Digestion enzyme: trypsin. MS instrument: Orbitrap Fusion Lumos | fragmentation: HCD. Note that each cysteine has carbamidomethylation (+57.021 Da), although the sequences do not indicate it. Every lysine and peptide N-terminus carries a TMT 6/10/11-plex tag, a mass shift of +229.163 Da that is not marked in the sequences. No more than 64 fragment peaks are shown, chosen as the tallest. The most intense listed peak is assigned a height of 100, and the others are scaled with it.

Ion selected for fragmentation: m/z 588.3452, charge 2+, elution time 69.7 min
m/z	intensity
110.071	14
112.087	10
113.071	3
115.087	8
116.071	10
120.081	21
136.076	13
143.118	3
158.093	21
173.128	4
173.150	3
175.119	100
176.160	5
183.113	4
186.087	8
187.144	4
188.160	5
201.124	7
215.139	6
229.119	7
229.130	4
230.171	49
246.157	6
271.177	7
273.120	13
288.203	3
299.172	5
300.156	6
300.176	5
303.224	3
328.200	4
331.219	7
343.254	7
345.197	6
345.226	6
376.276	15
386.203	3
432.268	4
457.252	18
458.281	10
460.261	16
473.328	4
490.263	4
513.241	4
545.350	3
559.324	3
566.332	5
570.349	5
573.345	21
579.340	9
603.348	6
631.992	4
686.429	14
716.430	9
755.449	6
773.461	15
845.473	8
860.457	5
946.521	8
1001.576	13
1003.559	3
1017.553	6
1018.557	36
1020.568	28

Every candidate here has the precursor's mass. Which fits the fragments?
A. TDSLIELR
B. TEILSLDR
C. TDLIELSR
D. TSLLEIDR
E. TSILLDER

B - TEILSLDR. The b and y ion matches total 5 for A, 11 for B, 5 for C, 5 for D and 4 for E.

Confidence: very strong
Peak labels: 112.087 R-17 immonium; 158.093 y1-17; 173.128 int LS-28; 175.119 y1; 183.113 int LS-18; 201.124 int LS; 229.119 int LD; 230.171 whole tag; 273.120 y2-17; 303.224 a1; 331.219 b1; 386.203 y3-17; 432.268 a2; 460.261 b2; 490.263 y4; 545.350 a3; 573.345 b3; 579.340 parent-18(2+); 603.348 y5; 686.429 b4; 716.430 y6; 755.449 b5-18; 773.461 b5; 845.473 y7; 1001.576 b7